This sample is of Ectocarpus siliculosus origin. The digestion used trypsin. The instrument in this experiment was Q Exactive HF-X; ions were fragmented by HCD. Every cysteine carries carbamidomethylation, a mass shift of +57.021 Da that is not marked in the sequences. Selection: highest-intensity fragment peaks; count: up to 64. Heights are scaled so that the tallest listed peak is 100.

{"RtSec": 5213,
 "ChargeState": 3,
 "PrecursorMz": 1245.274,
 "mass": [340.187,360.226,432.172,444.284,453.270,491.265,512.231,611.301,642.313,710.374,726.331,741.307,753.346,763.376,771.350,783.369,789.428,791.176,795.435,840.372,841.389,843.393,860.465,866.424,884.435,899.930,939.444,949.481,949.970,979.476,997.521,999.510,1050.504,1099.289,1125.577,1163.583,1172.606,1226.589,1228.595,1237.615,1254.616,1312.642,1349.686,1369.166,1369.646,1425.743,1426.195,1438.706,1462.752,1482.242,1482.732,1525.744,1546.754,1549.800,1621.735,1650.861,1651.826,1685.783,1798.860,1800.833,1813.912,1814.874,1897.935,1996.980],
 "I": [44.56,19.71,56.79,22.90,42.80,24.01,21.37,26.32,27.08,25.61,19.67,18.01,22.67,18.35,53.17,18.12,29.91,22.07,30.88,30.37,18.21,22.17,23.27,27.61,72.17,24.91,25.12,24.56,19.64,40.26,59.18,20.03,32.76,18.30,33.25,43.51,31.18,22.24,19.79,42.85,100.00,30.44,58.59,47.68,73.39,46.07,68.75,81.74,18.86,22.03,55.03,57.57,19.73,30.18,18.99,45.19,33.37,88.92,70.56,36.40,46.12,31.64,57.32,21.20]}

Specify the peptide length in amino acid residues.
Peptide length = 35 residues.

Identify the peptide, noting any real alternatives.
#1 TTNDPIELINDPDVEAVVICSPTDQHAGQIMAAAK | 0.99

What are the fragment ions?
internal PIE = 340.187, y4 = 360.226, b4 = 432.172, internal PIEL = 453.270, y5 = 491.265, internal PDVEAV = 611.301, b6 = 642.313, b7-H2O = 753.346, y15²⁺ = 763.376, b7 = 771.350, y8 = 789.428, y16²⁺ = 843.393, y9 = 860.465, b8-H2O = 866.424, b8 = 884.435, y17²⁺ = 899.930, y18²⁺ = 949.481, b9 = 997.521, y11 = 1125.577, b11 = 1226.589, y24²⁺ = 1254.616, y26²⁺ = 1369.166, y14 = 1438.706, y28²⁺ = 1482.242, y28²⁺ iso1 = 1482.732, y15 = 1525.744, y29²⁺ = 1546.754, y31²⁺ = 1651.826, y16 = 1685.783, y17 = 1798.860, y18 = 1897.935, y19 = 1996.980
Likely interfering peptide: LSYSNLYTSISVLAGHYASYGPK [z=2] - y10 = 1050.504, y11 = 1163.583, y13 = 1349.686, y15 = 1549.800, y17 = 1813.912